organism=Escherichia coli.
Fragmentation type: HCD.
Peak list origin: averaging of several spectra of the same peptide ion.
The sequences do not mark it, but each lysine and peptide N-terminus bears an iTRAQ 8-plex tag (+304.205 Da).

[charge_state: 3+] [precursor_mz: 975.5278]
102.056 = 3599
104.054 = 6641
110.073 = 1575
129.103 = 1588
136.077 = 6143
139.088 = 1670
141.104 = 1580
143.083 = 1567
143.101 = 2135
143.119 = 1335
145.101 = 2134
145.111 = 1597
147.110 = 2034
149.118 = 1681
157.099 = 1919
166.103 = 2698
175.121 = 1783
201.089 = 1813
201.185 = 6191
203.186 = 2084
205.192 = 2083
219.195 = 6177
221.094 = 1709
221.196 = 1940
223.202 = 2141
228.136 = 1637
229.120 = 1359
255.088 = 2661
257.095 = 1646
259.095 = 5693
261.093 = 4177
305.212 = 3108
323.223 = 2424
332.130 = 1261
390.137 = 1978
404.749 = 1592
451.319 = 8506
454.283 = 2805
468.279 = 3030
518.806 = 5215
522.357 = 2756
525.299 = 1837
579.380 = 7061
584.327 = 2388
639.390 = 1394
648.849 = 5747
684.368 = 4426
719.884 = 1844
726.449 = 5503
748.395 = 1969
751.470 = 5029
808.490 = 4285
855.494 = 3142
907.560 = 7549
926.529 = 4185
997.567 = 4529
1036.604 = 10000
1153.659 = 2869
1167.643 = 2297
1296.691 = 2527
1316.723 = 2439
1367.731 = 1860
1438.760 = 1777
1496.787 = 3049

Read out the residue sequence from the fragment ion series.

The precursor, m/z 975.5278 with charge state 3+, has neutral mass 2923.562 Da.

From a start of water plus a proton (19.018), the y ions read from the C-terminal end:
y1 451.319: +432.301 = K(+304.21)
y2 522.357: +71.038 = A
y3 579.380: +57.023 = G
y4 726.449: +147.069 = F
y5 855.494: +129.045 = E
y6 926.529: +71.035 = A
y7 997.567: +71.038 = A
y ion 1153.659: +156.092 = a gap that may be R, or G + V (this step gives no order)
y ion 1316.723: +163.064 = Y
Interval from the last y ion to the full peptide (MH+): 1607.85 = an unresolved gap

b series, N-terminal residue first, counted from a proton (1.007):
b1 468.279: +467.272 = Y with the terminal +304.21
b2 525.299: +57.020 = G
b4 751.470: +226.171 = perhaps L/I + L/I
b5 808.490: +57.020 = G
b6 907.560: +99.070 = V
b7 1036.604: +129.044 = E
b8 1167.643: +131.039 = M
b9 1296.691: +129.048 = E
b10 1367.731: +71.040 = A
b11 1438.760: +71.029 = A

b 1438.760 plus y 1316.723 differs from the neutral mass plus two protons by 170.09 = a gap that may be A + V, or G + L/I (this step gives no order)

Partial sequence: YG<226.171>GVEMEAA<170.09>Y<156.092>AAEFGAK.

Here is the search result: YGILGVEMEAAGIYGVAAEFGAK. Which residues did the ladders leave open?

The gap of 226.171 is IL, calculated 226.168.
The gap of 170.09 is GI, calculated 170.106.
The gap of 156.092 is GV, calculated 156.090.
Peptide mass: 2923.561 Da (calculated).

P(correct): 0.99
Marked peaks: b(7)+ = 1036.60, y(1)+ = 451.32, b(6)+ = 907.56, y(3)+ = 579.38, imm M = 104.05, imm Y = 136.08, y(4)+ = 726.45, b(4)+ = 751.47, y(7)+ = 997.57, b(5)+ = 808.49, y(6)+ = 926.53, internal-EM = 261.09, imm E = 102.06, y(5)+ = 855.49, whole tag = 305.21, b(1)+ = 468.28, y(9)+ = 1153.66, y(2)+ = 522.36, b(9)+ = 1296.69, y(10)+ = 1316.72, b(8)+ = 1167.64, internal-EME = 390.14, internal-GV = 157.10, b(10)+ = 1367.73, b(2)+ = 525.30, internal-EA = 201.09, b(11)+ = 1438.76, internal-YG = 221.09, internal-GVA = 228.14, internal-GV-CO = 129.10, internal-AA = 143.08, internal-VE = 229.12, internal-MEA = 332.13